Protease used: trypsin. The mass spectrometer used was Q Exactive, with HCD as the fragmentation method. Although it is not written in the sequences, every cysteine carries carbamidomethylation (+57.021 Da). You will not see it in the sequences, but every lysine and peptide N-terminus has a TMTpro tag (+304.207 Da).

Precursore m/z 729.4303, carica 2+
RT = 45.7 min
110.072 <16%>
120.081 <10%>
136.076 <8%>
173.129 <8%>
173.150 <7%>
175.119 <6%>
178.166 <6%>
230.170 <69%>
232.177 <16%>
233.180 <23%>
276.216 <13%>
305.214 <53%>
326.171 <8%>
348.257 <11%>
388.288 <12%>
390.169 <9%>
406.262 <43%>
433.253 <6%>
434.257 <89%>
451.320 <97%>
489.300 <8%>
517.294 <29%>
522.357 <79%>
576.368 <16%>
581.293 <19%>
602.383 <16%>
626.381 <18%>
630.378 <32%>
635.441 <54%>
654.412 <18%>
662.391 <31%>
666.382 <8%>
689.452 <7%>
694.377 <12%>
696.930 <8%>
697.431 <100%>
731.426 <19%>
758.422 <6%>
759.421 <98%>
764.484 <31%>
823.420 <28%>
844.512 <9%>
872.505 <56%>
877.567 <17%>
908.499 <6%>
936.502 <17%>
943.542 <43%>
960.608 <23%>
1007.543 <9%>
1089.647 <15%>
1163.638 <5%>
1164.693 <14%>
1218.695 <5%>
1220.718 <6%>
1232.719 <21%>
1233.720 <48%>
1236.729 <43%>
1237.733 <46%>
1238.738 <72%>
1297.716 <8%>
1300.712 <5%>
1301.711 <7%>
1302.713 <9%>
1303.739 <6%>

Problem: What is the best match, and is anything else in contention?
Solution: EM(+15.99)LELAK
Confidence: 0.99

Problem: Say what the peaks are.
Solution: {"451.320": "y1", "522.357": "y2", "635.441": "y3", "764.484": "y4", "877.567": "y5", "434.257": "b1", "581.293": "b2", "694.377": "b3", "823.420": "b4", "936.502": "b5", "1007.543": "b6", "960.608": "y6-CH4SO", "517.294": "b2-CH4SO", "630.378": "b3-CH4SO", "759.421": "b4-CH4SO", "872.505": "b5-CH4SO", "943.542": "b6-CH4SO", "406.262": "a1", "666.382": "a3", "697.431": "precursor-CH4SO 2+", "390.169": "M(+15.99)LE internal", "305.214": "cleaved tag"}

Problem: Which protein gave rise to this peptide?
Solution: 26S proteasome non-ATPase regulatory subunit 14 (PSMD14, O00487), residues 247 to 253.